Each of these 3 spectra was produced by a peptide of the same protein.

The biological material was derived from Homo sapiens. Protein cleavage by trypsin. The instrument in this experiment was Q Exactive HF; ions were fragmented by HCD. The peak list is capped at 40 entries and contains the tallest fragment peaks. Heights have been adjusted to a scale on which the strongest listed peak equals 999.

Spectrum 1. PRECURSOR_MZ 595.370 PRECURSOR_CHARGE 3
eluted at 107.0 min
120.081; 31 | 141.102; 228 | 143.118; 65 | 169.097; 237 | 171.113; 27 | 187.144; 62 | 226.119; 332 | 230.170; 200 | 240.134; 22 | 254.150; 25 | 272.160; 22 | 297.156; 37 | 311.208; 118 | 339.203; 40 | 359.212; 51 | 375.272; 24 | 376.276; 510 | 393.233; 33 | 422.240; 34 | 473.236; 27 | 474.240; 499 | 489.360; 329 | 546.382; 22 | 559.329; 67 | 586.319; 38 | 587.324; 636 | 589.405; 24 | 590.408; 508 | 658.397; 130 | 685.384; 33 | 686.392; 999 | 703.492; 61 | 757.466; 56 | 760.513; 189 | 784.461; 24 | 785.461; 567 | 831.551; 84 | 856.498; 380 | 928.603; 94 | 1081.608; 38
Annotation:
mz,ion
376.276,y1
489.360,y2
590.408,y3
703.492,y4
760.513,y5
831.551,y6
928.603,y7
359.212,b1
474.240,b2
587.324,b3
686.392,b4
785.461,b5
856.498,b6
1081.608,b9
559.329,a3
658.397,a4
757.466,a5
141.102,int AP-CO
143.118,int VA-CO
169.097,int AP
171.113,int VA
226.119,int PAG
240.134,int APA
254.150,int GIT-H2O
272.160,int GIT
297.156,int APAG
339.203,int VAPA
230.170,tag ion
Proposed peptide: (tmt)-EDLVVAPAGITLK(tmt) 0.99

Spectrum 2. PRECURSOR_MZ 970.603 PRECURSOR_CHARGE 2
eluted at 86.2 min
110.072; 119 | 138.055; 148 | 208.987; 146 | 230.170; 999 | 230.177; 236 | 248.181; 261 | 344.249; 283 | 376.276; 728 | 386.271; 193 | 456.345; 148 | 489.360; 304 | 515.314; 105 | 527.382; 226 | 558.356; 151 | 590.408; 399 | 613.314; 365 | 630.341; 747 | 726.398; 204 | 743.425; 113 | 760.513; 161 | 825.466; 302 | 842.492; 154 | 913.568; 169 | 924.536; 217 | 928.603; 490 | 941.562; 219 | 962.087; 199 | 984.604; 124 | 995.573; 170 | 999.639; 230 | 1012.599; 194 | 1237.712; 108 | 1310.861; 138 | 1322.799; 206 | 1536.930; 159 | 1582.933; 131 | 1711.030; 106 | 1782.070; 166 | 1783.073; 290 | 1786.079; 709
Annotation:
mz,ion
376.276,y1
489.360,y2
590.408,y3
760.513,y5
928.603,y7
999.639,y8
1310.861,y11
386.271,b1
515.314,b2
630.341,b3
743.425,b4
842.492,b5
941.562,b6
1012.599,b7
1237.712,b10
1536.930,y13-H2O
613.314,b3-NH3
726.398,b4-NH3
825.466,b5-NH3
924.536,b6-NH3
995.573,b7-NH3
913.568,a6
984.604,a7
962.087,precursor-NH3++
230.170,tag ion
Proposed peptide: (tmt)-REDLVVAPAGITLK(tmt) 0.99

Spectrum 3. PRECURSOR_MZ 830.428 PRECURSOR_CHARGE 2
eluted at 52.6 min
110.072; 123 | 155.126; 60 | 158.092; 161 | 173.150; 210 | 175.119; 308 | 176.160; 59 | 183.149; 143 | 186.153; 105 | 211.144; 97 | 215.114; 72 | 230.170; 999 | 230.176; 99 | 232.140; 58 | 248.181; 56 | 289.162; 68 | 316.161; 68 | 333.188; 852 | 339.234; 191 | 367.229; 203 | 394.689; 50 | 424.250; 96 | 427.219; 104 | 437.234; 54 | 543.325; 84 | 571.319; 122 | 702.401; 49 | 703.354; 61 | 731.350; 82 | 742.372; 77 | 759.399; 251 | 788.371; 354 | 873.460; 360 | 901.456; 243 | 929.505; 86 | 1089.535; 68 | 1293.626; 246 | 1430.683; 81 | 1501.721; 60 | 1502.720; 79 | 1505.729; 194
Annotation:
mz,ion
175.119,y1
232.140,y2
333.188,y3
759.399,y7
929.505,y9
1089.535,y10
1293.626,y12
367.229,b1
424.250,b2
571.319,b3
731.350,b4
788.371,b5
901.456,b6
158.092,y1-NH3
215.114,y2-NH3
316.161,y3-NH3
742.372,y7-NH3
339.234,a1
543.325,a3
703.354,a4
873.460,a6
183.149,int IP-CO
211.144,int IP
427.219,int PITD
110.072,Imm-H
230.170,tag ion
Proposed peptide: (tmt)-HGFC(cam)GIPITDTGR 0.99

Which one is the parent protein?
Inosine-5'-monophosphate dehydrogenase 2 (IMPDH2, P12268).

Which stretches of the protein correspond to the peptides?
HGFCGIPITDTGR (137-149), REDLVVAPAGITLK (182-195), EDLVVAPAGITLK (183-195).

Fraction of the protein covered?
27 out of 514 residues (5%).